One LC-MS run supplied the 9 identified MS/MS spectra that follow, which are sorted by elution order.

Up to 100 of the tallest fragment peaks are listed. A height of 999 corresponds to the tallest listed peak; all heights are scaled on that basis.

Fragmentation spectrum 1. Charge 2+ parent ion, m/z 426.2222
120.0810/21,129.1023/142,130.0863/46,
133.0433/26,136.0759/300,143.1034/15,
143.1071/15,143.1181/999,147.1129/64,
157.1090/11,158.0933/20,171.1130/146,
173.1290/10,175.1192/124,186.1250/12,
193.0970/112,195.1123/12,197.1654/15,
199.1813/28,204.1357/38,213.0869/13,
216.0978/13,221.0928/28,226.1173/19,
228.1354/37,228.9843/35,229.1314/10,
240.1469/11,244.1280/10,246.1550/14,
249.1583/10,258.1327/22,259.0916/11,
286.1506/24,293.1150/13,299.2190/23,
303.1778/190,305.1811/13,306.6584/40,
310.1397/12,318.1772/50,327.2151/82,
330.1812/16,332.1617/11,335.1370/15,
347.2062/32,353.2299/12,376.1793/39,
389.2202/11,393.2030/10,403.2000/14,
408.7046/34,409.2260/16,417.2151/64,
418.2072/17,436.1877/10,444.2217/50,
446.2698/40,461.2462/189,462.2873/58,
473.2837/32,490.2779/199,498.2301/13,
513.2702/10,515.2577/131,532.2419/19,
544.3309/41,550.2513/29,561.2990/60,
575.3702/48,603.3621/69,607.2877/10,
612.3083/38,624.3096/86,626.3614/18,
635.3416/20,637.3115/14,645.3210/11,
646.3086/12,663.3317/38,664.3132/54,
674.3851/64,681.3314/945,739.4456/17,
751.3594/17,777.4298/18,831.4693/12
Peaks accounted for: 175.1192 is y1; 246.1550 is y2; 347.2062 is y3; 461.2462 is y4; 624.3096 is y5; 681.3314 is y6; 171.1130 is b2; 228.1354 is b3; 157.1090 is y1-H2O; 158.0933 is y1-NH3; 229.1314 is y2-NH3; 330.1812 is y3-NH3; 444.2217 is y4-NH3; 607.2877 is y5-NH3; 332.1617 is y6-H2O++; 143.1181 is a2; 417.2151 is p-H2O++; 193.0970 is internal GY-CO; 216.0978 is internal NT; 221.0928 is internal GY; 335.1370 is internal GYN; 136.0759 is Imm-Y
Peptide: GIGYNTAR
Probability correct: 99%
Modifications: none | Elemental formula: C36H58N12O12 | Cleavages seen: 6 of 7

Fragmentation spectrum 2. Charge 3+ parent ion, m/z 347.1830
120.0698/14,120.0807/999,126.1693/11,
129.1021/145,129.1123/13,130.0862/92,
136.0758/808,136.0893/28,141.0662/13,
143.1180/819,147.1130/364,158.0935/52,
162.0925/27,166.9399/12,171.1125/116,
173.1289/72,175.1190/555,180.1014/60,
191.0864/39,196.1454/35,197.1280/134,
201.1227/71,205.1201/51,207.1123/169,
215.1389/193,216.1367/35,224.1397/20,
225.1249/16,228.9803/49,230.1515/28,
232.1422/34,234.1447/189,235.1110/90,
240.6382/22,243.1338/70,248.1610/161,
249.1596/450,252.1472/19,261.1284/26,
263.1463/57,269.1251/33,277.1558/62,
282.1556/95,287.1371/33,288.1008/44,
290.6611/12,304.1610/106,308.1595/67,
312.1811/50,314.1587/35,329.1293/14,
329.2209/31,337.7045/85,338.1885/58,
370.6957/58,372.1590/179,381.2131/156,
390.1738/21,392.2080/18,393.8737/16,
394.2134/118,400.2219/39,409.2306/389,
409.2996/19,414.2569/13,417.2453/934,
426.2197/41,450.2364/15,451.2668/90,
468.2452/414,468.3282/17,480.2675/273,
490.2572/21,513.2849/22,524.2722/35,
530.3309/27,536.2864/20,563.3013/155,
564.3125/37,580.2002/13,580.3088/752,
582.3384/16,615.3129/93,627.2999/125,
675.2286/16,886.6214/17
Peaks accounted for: 175.1190 is y1; 312.1811 is y2; 409.2306 is y3; 205.1201 is y3++; 480.2675 is y4; 240.6382 is y4++; 627.2999 is y5; 314.1587 is y5++; 370.6957 is y6++; 171.1125 is b2; 158.0935 is y1-NH3; 392.2080 is y3-NH3; 563.3013 is y5-CH4SO; 282.1556 is y5-CH4SO++; 426.2197 is y7-H2O++; 143.1180 is a2; 129.1123 is Imm-R
Peptide: GLELM[+15.9949]APHR
Probability correct: 99%
Modifications: oxidation on M5 | Elemental formula: C44H74N14O13S | Cleavages seen: 7 of 8

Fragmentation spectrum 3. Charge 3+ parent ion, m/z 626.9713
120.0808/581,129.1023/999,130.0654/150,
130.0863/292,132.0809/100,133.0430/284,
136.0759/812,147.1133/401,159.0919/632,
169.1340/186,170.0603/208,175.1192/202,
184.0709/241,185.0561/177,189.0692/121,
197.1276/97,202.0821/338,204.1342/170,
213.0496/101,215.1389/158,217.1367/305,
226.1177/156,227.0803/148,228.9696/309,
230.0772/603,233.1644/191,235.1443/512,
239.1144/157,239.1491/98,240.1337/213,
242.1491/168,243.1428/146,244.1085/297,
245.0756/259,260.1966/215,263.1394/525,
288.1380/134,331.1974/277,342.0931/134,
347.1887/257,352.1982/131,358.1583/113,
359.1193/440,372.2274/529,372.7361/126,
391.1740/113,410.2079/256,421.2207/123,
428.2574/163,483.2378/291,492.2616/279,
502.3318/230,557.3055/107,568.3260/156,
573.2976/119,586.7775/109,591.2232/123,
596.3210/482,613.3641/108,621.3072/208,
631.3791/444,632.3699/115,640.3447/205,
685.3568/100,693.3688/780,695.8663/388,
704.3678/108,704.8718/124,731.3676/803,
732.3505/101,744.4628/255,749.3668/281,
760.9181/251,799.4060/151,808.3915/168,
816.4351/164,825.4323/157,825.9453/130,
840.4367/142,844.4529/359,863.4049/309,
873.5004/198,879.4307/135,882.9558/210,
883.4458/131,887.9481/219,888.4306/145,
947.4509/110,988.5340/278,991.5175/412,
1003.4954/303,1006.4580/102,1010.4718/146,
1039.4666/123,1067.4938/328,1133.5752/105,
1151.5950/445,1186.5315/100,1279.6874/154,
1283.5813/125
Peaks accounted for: 147.1133 is y1; 204.1342 is y2; 372.2274 is y4; 808.3915 is y8; 879.4307 is y9; 1039.4666 is y10; 483.2378 is b4; 596.3210 is b5; 693.3688 is b6; 347.1887 is b6++; 840.4367 is b7; 1186.5315 is b10; 1283.5813 is b11; 129.1023 is y1-H2O; 130.0863 is y1-NH3; 492.2616 is y5-NH3; 217.1367 is a2; 568.3260 is a5; 621.3072 is p-NH3+++; 226.1177 is internal PAG; 352.1982 is internal THL; 591.2232 is internal PFC[+57.0215]AD; 120.0808 is Imm-F; 133.0430 is Imm-C(cam)
Peptide: LMTHLPFC[+57.0215]ADPSHPAGK
Probability correct: 98%
Modifications: carbamidomethylation on C8 | Elemental formula: C83H127N23O23S2 | Cleavages seen: 11 of 16

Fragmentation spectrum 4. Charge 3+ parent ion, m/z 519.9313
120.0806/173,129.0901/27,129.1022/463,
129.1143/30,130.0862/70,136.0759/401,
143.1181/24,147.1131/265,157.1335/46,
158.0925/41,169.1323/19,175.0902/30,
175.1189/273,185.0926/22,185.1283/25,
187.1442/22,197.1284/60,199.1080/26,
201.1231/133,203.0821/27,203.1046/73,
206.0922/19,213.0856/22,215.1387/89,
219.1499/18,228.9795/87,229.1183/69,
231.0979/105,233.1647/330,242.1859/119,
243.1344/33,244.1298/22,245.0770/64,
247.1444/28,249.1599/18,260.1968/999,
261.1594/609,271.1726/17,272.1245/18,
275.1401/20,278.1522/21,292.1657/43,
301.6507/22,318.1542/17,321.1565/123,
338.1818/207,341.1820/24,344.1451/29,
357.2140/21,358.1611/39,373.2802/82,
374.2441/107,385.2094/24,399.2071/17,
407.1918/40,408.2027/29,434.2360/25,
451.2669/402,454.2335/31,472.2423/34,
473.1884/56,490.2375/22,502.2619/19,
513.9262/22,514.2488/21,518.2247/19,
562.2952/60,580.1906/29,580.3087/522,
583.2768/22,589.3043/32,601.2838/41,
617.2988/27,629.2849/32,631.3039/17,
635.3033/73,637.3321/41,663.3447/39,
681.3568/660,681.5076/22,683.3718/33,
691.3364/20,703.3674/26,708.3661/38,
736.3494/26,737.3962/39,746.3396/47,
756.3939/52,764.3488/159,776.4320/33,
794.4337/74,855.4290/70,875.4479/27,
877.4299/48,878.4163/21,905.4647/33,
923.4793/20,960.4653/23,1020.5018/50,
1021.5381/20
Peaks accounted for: 175.1189 is y1; 338.1818 is y2; 451.2669 is y3; 580.3087 is y4; 681.3568 is y5; 341.1820 is y5++; 794.4337 is y6; 923.4793 is y7; 292.1657 is b2; 407.1918 is b3; 635.3033 is b5; 318.1542 is b5++; 764.3488 is b6; 877.4299 is b7; 158.0925 is y1-NH3; 321.1565 is y2-NH3; 434.2360 is y3-NH3; 562.2952 is y4-H2O; 663.3447 is y5-H2O; 776.4320 is y6-H2O; 905.4647 is y7-H2O; 1020.5018 is y8-H2O; 275.1401 is b2-NH3; 502.2619 is b4-H2O; 617.2988 is b5-H2O; 746.3396 is b6-H2O; 960.4653 is b8-H2O; 736.3494 is a6; 513.9262 is p-H2O+++; 344.1451 is internal DLD; 357.2140 is internal KDL; 358.1611 is internal LDE; 472.2423 is internal KDLD; 473.1884 is internal DLDE; 129.1143 is Imm-R; 136.0759 is Imm-Y
Peptide: YKDLDELTEIYR
Probability correct: 98%
Modifications: none | Elemental formula: C70H108N16O24 | Cleavages seen: 9 of 11

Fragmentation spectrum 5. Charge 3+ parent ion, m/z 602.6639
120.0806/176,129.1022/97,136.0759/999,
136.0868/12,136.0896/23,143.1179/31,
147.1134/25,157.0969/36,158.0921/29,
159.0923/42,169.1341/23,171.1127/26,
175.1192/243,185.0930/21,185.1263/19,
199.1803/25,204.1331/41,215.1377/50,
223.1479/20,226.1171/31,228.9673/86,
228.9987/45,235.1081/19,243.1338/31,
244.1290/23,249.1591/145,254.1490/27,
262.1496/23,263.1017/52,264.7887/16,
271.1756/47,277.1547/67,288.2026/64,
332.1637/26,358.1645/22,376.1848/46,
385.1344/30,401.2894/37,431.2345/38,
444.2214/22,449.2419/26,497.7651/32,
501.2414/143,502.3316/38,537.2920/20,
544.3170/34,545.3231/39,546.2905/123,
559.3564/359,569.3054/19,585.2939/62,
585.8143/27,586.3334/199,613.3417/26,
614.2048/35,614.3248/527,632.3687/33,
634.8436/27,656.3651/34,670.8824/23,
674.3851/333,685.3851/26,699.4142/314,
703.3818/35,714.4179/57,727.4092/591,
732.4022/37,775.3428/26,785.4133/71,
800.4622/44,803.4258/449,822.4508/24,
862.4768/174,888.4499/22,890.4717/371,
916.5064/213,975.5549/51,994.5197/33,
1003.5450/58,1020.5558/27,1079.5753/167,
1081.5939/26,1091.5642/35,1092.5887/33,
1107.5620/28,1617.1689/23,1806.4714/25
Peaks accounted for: 175.1192 is y1; 288.2026 is y2; 401.2894 is y3; 502.3316 is y4; 559.3564 is y5; 674.3851 is y6; 803.4258 is y7; 916.5064 is y8; 1079.5753 is y9; 158.0921 is b3++; 444.2214 is b4; 501.2414 is b5; 614.3248 is b6; 727.4092 is b7; 890.4717 is b8; 271.1756 is y2-NH3; 136.0896 is y2-NH3++; 656.3651 is y6-H2O; 785.4133 is y7-H2O; 586.3334 is a6; 699.4142 is a7; 862.4768 is a8; 143.1179 is internal GL-CO; 171.1127 is internal GL; 215.1377 is internal TL; 243.1338 is internal LE; 249.1591 is internal IY-CO; 277.1547 is internal IY; 136.0759 is Imm-Y
Peptide: RGTEGLIYLEDGTLLR
Probability correct: 99%
Modifications: none | Elemental formula: C79H132N22O26 | Cleavages seen: 13 of 15

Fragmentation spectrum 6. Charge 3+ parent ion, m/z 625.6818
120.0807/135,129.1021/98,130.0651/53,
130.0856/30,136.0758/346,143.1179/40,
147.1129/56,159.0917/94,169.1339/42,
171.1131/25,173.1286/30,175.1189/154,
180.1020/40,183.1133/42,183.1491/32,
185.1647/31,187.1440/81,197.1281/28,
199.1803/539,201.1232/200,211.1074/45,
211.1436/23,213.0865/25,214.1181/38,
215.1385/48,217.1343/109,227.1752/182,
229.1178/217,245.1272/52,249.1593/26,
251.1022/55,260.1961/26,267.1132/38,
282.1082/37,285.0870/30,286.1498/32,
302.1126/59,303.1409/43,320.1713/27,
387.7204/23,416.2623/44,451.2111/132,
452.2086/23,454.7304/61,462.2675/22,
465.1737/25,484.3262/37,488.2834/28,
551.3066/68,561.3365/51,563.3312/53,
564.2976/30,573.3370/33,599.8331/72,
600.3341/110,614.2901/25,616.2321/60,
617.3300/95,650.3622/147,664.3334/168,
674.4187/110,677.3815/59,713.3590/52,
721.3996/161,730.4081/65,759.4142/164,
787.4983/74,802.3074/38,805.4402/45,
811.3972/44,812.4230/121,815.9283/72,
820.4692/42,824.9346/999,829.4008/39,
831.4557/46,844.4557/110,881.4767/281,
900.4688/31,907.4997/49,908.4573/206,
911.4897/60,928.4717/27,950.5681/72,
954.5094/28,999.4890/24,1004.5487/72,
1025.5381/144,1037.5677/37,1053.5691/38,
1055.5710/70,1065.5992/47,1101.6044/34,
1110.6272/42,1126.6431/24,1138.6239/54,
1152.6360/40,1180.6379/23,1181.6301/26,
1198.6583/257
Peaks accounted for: 175.1189 is y1; 416.2623 is y3; 563.3312 is y4; 650.3622 is y5; 721.3996 is y6; 820.4692 is y7; 907.4997 is y8; 1004.5487 is y9; 1101.6044 is y10; 551.3066 is y10++; 1198.6583 is y11; 599.8331 is y11++; 759.4142 is y13++; 824.9346 is y14++; 881.4767 is y15++; 227.1752 is b2; 677.3815 is b5; 387.7204 is b6++; 1055.5710 is b9; 286.1498 is y2-NH3; 1180.6379 is y11-H2O; 1181.6301 is y11-NH3; 815.9283 is y14-H2O++; 1037.5677 is b9-H2O; 199.1803 is a2; 143.1179 is internal VA-CO; 171.1131 is internal VA; 320.1713 is internal YR; 451.2111 is internal MYR; 564.2976 is internal IMYR; 120.0807 is Imm-F; 136.0758 is Imm-Y
Peptide: IIMYRPPPSVASFLQR
Probability correct: 99%
Modifications: none | Elemental formula: C87H139N23O21S | Cleavages seen: 13 of 15

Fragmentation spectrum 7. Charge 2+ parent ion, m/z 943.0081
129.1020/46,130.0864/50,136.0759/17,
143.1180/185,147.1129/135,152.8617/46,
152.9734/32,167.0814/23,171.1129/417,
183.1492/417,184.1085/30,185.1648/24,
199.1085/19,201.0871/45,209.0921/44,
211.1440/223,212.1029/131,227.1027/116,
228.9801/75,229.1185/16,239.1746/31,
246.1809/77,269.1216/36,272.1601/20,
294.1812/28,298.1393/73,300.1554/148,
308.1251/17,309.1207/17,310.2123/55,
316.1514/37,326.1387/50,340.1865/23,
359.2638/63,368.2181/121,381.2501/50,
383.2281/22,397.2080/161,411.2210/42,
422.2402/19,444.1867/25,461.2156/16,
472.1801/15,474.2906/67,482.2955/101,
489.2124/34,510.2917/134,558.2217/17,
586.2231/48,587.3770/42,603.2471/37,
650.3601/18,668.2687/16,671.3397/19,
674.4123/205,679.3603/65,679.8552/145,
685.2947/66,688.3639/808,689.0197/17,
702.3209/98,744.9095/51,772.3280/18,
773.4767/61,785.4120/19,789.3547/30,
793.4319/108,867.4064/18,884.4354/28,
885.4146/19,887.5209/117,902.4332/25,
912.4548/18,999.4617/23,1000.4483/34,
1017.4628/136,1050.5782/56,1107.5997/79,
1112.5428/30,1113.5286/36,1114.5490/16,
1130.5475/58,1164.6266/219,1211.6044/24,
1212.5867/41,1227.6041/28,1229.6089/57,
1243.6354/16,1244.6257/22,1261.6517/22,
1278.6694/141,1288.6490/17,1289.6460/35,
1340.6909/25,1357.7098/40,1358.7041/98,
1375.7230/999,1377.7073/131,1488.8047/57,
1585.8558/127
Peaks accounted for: 147.1129 is y1; 246.1809 is y2; 359.2638 is y3; 474.2906 is y4; 587.3770 is y5; 674.4123 is y6; 773.4767 is y7; 887.5209 is y8; 1050.5782 is y9; 1107.5997 is y10; 1164.6266 is y11; 1278.6694 is y12; 1375.7230 is y13; 688.3639 is y13++; 1488.8047 is y14; 744.9095 is y14++; 1585.8558 is y15; 793.4319 is y15++; 171.1129 is b2; 300.1554 is b3; 397.2080 is b4; 510.2917 is b5; 1112.5428 is b11; 1211.6044 is b12; 129.1020 is y1-H2O; 130.0864 is y1-NH3; 1261.6517 is y12-NH3; 1357.7098 is y13-H2O; 1358.7041 is y13-NH3; 679.3603 is y13-H2O++; 679.8552 is y13-NH3++; 143.1180 is a2; 272.1601 is a3; 482.2955 is a5; 183.1492 is internal PL-CO; 184.1085 is internal PN-CO; 199.1085 is internal EP-CO; 201.0871 is internal AE; 209.0921 is internal EP-H2O; 211.1440 is internal PL; 212.1029 is internal PN; 227.1027 is internal EP; 229.1185 is internal LD; 298.1393 is internal AEP; 316.1514 is internal SLD; 340.1865 is internal EPL; 411.2210 is internal AEPL; 422.2402 is internal PLPN; 489.2124 is internal PNGGY; 136.0759 is Imm-Y
Peptide: VAEPLPNGGYNVSLDLVK
Probability correct: 99%
Modifications: none | Elemental formula: C85H137N21O27 | Cleavages seen: 16 of 17

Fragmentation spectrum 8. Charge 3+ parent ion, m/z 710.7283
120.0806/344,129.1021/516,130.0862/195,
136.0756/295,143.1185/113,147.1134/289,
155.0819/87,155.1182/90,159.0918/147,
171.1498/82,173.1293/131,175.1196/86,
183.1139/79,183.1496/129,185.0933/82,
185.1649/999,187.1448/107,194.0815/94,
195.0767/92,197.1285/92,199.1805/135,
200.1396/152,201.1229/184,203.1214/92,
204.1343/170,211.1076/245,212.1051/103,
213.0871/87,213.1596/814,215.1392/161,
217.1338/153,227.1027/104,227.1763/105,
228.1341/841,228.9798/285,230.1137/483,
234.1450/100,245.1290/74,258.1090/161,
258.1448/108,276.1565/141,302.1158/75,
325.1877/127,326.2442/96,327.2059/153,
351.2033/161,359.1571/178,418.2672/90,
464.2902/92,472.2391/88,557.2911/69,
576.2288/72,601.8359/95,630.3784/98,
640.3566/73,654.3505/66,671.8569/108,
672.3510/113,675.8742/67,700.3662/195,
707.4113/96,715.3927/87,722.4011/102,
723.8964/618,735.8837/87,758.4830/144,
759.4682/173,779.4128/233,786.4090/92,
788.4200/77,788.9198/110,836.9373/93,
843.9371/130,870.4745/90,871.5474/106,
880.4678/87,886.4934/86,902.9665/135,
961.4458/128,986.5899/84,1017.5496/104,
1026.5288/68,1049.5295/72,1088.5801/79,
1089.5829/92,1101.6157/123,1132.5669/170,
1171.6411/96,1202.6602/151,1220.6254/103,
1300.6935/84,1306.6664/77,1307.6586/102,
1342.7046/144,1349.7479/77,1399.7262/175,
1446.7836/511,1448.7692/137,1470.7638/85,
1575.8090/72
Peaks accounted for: 147.1134 is y1; 276.1565 is y2; 630.3784 is y5; 758.4830 is y6; 871.5474 is y7; 986.5899 is y8; 1101.6157 is y9; 1202.6602 is y10; 601.8359 is y10++; 1349.7479 is y11; 1446.7836 is y12; 723.8964 is y12++; 1575.8090 is y13; 788.4200 is y13++; 902.9665 is y15++; 213.1596 is b2; 326.2442 is b3; 129.1021 is y1-H2O; 130.0862 is y1-NH3; 258.1448 is y2-H2O; 715.3927 is y12-NH3++; 779.4128 is y13-H2O++; 843.9371 is y14-NH3++; 185.1649 is a2; 359.1571 is internal TQE; 472.2391 is internal LTQE; 576.2288 is internal PFTDD; 120.0806 is Imm-F; 788.9198 is y13++ isotope
Peptide: VLLTQEPFTDDIKQLLEK
Probability correct: 99%
Modifications: none | Elemental formula: C97H160N22O31 | Cleavages seen: 13 of 17

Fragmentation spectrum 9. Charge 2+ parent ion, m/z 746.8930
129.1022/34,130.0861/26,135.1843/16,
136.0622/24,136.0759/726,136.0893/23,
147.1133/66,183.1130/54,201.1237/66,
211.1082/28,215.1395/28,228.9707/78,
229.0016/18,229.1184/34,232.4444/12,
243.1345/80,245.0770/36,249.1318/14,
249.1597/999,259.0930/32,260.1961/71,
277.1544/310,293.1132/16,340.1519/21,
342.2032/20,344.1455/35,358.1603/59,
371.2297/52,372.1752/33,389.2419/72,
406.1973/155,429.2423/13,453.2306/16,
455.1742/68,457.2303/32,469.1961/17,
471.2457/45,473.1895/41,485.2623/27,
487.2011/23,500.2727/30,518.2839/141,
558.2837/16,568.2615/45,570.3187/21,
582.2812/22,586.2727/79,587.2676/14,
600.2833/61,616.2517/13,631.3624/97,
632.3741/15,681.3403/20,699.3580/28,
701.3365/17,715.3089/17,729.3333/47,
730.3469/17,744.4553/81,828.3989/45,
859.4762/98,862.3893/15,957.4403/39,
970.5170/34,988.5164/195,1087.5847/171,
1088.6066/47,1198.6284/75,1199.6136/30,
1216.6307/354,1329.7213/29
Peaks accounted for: 147.1133 is y1; 260.1961 is y2; 389.2419 is y3; 518.2839 is y4; 631.3624 is y5; 744.4553 is y6; 859.4762 is y7; 988.5164 is y8; 1087.5847 is y9; 1216.6307 is y10; 1329.7213 is y11; 277.1544 is b2; 406.1973 is b3; 129.1022 is y1-H2O; 130.0861 is y1-NH3; 371.2297 is y3-H2O; 500.2727 is y4-H2O; 970.5170 is y8-H2O; 1198.6284 is y10-H2O; 1199.6136 is y10-NH3; 249.1597 is a2; 201.1237 is internal EV-CO; 211.1082 is internal EV-H2O; 215.1395 is internal IE-CO; 229.1184 is internal EV; 243.1345 is internal IE; 245.0770 is internal ED; 259.0930 is internal EE; 340.1519 is internal EVE-H2O; 342.2032 is internal IEV; 344.1455 is internal VED; 358.1603 is internal EVE; 372.1752 is internal IEE; 457.2303 is internal VEDL; 471.2457 is internal IEVE; 473.1895 is internal EVED; 485.2623 is internal LIEE; 136.0759 is Imm-Y
Peptide: YIEVEDLIEELK
Probability correct: 99%
Modifications: none | Elemental formula: C68H109N13O24 | Cleavages seen: 11 of 11

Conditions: Experimental condition: organism: Metallosphaera javensis; material: whole cells; treatment: none (host monoculture). Proteolytic enzyme: trypsin. Fragmentation: HCD; instrument: Orbitrap Exploris 480.